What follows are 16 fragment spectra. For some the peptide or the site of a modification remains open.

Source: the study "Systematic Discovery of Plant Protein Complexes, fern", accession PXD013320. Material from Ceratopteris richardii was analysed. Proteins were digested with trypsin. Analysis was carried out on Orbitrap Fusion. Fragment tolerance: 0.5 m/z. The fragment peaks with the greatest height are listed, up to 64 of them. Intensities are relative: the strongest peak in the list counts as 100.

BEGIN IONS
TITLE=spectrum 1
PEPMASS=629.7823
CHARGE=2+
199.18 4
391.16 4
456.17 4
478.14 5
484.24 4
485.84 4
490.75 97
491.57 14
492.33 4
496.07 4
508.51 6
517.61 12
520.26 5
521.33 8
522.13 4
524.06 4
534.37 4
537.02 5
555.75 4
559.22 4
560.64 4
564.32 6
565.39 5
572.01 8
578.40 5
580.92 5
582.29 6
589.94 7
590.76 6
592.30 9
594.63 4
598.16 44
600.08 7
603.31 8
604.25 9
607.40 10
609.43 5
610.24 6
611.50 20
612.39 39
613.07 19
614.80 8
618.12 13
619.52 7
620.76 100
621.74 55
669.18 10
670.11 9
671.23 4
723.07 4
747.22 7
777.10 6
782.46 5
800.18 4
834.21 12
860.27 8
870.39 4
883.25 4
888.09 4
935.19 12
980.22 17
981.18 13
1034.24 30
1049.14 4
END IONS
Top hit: unassigned

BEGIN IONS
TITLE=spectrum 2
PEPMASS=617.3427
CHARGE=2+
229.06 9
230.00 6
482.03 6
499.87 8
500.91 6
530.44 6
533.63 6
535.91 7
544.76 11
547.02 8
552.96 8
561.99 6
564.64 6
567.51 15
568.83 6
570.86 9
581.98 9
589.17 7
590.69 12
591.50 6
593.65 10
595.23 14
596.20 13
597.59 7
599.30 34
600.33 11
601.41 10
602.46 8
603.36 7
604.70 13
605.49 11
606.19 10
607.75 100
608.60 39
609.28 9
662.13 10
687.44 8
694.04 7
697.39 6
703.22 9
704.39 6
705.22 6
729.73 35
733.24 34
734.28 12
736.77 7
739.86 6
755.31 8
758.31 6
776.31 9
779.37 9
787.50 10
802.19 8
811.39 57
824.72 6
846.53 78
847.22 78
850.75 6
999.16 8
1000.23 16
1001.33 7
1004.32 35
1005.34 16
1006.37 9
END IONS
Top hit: no confident match

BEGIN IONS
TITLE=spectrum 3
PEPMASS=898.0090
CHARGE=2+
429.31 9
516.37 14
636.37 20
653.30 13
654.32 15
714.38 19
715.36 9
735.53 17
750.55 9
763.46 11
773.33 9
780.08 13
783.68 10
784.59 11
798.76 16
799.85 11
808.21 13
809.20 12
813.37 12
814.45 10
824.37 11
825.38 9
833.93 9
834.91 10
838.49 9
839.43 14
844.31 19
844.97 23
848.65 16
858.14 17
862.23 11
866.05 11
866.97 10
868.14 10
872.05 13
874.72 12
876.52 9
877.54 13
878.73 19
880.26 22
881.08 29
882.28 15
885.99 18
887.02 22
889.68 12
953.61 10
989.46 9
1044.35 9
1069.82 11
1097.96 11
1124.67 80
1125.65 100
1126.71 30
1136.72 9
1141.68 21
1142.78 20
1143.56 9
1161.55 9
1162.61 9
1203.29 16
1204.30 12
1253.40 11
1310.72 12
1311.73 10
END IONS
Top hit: LGINSWPTLVVVSPQGK [90%]
Elemental formula: C83H135N21O23
Calculated mass: 1794.0040 Da
Bond coverage: 6 of 16
Taxon: Ceratopteris richardii
Fragment annotation: y(4) (429.31), y(5) (516.37), b(6)-H2O (653.30), b(6)-NH3 (654.32), y(7) (714.38), y(7)+i (715.36), y(8) (813.37), y(11) (1124.67), b(11)-H2O (1162.61), y(12) (1310.72), y(12)+i (1311.73)

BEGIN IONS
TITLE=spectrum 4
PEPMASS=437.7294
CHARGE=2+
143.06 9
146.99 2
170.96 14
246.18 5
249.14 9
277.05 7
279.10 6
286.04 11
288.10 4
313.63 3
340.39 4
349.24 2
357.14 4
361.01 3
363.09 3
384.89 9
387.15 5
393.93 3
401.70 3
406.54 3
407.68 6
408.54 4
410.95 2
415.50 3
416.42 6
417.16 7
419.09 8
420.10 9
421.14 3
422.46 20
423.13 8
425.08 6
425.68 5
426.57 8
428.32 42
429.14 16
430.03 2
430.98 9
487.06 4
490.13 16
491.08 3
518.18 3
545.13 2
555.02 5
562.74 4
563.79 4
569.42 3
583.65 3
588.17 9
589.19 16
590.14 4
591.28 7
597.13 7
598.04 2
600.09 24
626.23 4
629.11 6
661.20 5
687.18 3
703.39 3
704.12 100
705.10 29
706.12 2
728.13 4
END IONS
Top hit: unknown

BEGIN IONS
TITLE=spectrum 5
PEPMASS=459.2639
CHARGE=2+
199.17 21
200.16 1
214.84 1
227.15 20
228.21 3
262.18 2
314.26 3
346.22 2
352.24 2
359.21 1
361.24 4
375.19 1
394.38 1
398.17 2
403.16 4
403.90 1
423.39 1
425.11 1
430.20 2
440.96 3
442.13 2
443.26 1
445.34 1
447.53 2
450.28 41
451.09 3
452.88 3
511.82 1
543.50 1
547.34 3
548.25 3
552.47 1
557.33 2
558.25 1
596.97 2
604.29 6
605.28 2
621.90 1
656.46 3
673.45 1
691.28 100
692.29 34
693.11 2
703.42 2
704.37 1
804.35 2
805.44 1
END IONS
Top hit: no confident match

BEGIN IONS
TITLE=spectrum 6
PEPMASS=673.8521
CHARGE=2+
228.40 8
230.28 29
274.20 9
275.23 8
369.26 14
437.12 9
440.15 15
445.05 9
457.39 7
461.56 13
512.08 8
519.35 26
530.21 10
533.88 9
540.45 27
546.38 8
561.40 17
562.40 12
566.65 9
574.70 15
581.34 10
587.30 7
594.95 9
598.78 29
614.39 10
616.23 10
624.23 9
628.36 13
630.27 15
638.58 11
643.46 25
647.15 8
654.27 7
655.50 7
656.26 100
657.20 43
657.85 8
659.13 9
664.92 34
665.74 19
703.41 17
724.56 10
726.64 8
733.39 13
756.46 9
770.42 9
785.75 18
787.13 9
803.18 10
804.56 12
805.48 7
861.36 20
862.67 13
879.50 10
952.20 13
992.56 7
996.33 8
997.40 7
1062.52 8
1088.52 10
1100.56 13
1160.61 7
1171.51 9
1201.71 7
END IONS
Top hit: none found

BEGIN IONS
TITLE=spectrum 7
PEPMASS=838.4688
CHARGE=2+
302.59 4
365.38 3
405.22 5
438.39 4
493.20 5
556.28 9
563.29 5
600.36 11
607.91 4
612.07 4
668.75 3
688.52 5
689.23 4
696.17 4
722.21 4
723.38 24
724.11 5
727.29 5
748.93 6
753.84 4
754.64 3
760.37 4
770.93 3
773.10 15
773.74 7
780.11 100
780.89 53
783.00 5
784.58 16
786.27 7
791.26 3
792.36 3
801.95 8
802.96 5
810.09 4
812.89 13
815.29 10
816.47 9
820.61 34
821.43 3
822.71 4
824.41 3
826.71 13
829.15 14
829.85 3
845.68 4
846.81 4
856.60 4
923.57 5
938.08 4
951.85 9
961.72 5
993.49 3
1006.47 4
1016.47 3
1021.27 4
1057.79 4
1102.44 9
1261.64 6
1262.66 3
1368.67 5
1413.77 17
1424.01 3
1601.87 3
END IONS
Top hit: not identified

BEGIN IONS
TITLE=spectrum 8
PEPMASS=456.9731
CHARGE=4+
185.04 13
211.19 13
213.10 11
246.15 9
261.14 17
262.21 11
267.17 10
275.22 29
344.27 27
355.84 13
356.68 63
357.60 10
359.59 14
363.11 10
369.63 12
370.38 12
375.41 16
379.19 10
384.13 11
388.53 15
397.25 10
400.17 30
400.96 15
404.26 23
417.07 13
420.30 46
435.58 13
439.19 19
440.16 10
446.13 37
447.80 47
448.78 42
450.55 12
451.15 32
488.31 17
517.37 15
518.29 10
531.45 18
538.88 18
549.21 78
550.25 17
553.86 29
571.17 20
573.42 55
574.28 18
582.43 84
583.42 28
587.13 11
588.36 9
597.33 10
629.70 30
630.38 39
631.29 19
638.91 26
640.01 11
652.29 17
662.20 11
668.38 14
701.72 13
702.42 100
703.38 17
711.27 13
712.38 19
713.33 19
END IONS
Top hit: no reliable match

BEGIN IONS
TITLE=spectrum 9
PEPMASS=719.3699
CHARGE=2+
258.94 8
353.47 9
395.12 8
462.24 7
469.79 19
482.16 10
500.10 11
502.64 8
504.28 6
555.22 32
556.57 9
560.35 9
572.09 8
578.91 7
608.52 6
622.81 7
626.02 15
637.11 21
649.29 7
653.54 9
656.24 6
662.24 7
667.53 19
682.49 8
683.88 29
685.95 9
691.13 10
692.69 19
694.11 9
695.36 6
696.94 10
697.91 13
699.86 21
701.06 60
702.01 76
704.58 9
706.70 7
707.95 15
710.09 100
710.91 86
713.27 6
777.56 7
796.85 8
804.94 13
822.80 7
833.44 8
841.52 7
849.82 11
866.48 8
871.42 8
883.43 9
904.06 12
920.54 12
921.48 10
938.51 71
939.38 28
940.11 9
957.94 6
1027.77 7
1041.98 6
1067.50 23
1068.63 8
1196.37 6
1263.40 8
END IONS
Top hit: unassigned

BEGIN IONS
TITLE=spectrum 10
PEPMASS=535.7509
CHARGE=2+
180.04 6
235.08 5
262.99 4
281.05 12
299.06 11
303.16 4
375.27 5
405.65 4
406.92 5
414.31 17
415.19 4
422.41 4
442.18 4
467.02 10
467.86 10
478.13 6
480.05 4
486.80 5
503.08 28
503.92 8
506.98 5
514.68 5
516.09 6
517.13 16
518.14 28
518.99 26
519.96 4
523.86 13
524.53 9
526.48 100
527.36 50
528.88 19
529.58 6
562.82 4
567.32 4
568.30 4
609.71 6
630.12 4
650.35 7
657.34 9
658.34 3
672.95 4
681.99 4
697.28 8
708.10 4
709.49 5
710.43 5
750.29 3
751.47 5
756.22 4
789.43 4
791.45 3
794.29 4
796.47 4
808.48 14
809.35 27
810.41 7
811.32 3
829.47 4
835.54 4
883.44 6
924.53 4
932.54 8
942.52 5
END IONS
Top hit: DM[+15.9949]GTLYAAGR [80%]
Fragment annotation: a(2) (235.08), b(2) (262.99), y(3) (303.16), p-H2O²⁺ (526.48), y(6) (650.35), b(6) (697.28), b(7)-H2O (750.29), y(7) (751.47), y(8)-NH3 (791.45), y(8) (808.48)

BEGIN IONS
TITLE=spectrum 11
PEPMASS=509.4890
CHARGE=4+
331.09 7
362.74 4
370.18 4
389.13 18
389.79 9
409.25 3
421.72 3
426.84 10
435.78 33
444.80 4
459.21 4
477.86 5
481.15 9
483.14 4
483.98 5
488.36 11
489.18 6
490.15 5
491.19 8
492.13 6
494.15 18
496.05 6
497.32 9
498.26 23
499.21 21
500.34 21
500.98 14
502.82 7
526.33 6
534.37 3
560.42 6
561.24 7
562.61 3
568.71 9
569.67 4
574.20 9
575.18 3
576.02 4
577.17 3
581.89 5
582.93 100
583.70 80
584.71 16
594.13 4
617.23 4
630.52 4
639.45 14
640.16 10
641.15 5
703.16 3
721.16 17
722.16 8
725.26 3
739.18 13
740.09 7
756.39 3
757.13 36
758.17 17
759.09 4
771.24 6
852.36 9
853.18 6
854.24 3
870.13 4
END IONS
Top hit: no confident match

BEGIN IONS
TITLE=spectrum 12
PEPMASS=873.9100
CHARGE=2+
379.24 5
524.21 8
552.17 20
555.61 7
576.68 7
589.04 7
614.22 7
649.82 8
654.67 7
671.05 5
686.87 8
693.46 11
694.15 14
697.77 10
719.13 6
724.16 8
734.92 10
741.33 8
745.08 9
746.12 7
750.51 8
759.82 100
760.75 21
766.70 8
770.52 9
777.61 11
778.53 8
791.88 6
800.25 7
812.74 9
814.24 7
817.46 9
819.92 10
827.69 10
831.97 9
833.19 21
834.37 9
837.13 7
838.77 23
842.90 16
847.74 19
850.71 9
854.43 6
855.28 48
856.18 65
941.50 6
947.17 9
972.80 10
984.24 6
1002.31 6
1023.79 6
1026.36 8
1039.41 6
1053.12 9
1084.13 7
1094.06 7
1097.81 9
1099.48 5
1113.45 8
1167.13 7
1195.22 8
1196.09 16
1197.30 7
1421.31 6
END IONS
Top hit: VEPLITM[+15.9949]DSPQEDEK [90%]
Elemental formula: C73H119N17O30S
Calculated mass: 1745.8029 Da
Bond coverage: 9 of 14
Taxon: Ceratopteris richardii
Fragment annotation: a(5) (524.21), b(5) (552.17), y(11)²⁺ (654.67), y(6) (745.08), y(13)²⁺ (759.82), b(7) (800.25), y(7)-H2O (814.24), y(7) (831.97), y(8) (947.17), b(9)-H2O (984.24), b(9) (1002.31), y(9) (1094.06), b(10) (1099.48), y(10) (1195.22), y(12) (1421.31)

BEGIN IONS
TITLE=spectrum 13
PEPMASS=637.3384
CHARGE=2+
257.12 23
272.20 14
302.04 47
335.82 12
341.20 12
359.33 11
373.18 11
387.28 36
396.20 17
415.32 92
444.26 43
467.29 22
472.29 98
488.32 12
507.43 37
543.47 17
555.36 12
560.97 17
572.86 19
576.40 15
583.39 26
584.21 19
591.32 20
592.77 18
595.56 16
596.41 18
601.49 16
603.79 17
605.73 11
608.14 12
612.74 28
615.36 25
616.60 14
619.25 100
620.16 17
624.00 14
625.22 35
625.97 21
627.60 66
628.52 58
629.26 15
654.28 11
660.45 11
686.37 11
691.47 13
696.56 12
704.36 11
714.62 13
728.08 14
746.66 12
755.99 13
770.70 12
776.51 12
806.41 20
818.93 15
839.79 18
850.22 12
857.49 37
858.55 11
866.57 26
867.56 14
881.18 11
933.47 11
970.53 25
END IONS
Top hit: unassigned

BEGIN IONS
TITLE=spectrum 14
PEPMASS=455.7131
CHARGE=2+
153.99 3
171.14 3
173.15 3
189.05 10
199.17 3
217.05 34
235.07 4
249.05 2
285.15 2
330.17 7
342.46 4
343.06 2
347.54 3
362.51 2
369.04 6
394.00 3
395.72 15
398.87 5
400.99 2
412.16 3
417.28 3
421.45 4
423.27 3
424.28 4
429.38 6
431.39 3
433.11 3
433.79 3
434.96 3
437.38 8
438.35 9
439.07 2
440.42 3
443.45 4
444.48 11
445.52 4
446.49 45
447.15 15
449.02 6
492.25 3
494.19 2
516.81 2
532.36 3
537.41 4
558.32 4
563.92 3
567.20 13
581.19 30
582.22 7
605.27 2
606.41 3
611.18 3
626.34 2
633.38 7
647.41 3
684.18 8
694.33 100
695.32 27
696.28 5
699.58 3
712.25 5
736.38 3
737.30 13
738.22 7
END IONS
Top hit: SELSDTMK [90%]
Elemental formula: C36H63N9O16S
Calculated mass: 909.4113 Da
Bond coverage: 3 of 7
Taxon: Ceratopteris richardii
Fragment annotation: a(2) (189.05), b(2) (217.05), b(3) (330.17), b(4) (417.28), p-H2O²⁺ (446.49), y(4) (494.19), y(5) (581.19), y(5)+i (582.22), y(6) (694.33), y(6)+i (695.32)

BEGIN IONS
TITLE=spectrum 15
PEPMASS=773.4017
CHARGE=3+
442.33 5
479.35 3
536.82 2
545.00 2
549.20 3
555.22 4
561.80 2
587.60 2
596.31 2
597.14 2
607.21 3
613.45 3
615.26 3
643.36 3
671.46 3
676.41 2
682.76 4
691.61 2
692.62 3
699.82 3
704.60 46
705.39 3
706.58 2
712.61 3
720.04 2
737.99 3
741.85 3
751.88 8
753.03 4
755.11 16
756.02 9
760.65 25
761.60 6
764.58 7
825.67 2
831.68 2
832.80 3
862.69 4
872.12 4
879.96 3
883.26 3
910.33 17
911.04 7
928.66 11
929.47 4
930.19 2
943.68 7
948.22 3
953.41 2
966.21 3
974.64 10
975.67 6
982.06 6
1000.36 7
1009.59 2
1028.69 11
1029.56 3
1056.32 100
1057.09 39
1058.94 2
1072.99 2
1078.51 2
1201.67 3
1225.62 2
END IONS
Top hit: YVSIERDFLAPQDQRLPDR [35%]
Fragment annotation: b(15)²⁺ (910.33), y(15)²⁺ (928.66), y(17)²⁺ (1028.69)

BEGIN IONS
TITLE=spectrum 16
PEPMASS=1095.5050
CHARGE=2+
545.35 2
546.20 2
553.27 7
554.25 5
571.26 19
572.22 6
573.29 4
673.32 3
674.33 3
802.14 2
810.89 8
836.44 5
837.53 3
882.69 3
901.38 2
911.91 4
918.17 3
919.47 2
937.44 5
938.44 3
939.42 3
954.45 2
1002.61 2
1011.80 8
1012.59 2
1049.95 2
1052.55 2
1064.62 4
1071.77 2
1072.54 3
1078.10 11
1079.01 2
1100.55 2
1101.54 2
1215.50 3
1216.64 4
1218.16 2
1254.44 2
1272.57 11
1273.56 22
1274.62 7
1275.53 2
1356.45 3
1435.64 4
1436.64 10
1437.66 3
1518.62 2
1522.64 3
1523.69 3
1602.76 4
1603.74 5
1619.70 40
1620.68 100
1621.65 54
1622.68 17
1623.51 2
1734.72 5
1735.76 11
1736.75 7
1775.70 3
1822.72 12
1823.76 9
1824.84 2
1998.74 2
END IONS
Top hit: no confident match